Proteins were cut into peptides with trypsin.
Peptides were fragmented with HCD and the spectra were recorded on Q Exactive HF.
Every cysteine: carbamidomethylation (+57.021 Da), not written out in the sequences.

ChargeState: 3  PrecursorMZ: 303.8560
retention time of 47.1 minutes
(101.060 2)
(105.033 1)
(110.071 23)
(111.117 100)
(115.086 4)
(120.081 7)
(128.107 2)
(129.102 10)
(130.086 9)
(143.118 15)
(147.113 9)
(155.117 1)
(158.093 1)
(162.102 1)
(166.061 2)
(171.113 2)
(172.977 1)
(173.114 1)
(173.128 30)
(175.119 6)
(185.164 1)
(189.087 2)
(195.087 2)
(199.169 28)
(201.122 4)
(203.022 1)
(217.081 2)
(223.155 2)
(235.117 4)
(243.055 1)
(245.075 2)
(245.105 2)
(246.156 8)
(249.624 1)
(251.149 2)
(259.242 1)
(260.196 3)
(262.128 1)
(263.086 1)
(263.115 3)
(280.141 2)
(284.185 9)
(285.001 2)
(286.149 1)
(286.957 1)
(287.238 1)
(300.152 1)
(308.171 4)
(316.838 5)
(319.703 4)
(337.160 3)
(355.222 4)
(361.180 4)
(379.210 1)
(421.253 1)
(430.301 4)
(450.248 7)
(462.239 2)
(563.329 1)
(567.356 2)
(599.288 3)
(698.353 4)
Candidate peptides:
- SLAAHGLIK, 99%
Monoisotopic mass: 908.5444 Da; Mass error: +2.0 ppm; Bond coverage: 6 of 8; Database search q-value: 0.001
Explained peaks:
110.071,imm H
129.102,y1-H2O
130.086,y1-NH3
147.113,y1
173.128,a2
201.122,b2
260.196,y2
280.141,int AAH
284.185,y5 2+
308.171,int HGL
319.703,y6 2+
337.160,int AAHG
355.222,y7 2+
379.210,int AHGL
421.253,int HGLI
430.301,y4
462.239,b5-H2O
567.356,y5